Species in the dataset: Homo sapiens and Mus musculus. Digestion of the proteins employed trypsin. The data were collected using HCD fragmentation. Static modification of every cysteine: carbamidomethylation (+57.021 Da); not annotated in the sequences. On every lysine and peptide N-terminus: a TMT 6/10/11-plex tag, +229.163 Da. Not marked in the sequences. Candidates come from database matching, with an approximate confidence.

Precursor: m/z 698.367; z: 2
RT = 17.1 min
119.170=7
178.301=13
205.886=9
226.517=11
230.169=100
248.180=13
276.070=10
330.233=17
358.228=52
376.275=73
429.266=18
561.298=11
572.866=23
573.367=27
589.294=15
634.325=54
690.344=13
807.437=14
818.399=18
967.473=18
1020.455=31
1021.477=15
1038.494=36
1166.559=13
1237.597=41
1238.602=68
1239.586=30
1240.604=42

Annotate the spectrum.
376.275  y1
807.437  y5
967.473  y6
1038.494  y7
358.228  b1
429.266  b2
589.294  b3
690.344  b4
818.399  b5
1020.455  b7
1021.477  y7-17
330.233  a1
561.298  a3
230.169  intact tag

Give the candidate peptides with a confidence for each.
QACTQSDK [99%]